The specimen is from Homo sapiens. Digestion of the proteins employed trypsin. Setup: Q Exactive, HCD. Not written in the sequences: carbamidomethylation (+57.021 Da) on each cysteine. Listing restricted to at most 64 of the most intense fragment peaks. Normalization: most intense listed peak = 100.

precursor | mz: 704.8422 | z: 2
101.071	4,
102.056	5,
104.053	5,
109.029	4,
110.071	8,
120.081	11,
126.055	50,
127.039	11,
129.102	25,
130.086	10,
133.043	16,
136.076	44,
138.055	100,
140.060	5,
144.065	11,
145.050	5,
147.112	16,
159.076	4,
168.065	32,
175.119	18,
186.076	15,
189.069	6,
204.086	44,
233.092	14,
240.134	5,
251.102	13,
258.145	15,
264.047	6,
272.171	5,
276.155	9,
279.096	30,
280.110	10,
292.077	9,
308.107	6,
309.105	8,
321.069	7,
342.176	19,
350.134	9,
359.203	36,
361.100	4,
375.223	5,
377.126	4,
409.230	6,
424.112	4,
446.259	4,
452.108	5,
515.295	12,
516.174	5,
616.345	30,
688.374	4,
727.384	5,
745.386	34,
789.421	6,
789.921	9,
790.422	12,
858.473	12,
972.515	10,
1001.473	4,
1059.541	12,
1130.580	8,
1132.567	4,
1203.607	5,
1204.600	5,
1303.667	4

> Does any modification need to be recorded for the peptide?
Nope.

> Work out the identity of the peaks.
y1 +R at 175.119; y3 +PS at 359.203; y5 +GV at 515.295; y6 +T at 616.345; y7 +E at 745.386; y8 +L at 858.473; y9 +N at 972.515; y10 +S at 1059.541; y11 +A at 1130.580; b2 +YD at 279.096; b3 +A at 350.134; y3-NH3 at 342.176; y7-H2O at 727.384; a2 at 251.102; int. TGV-H2O at 240.134; int. TGV at 258.145; immonium E at 102.056; immonium Y at 136.076

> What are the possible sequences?
YDASNLETGVPSR
Certainty: 0.99
Could also be: none close

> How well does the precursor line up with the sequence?
Computed m/z 704.8388, giving +4.8 ppm error.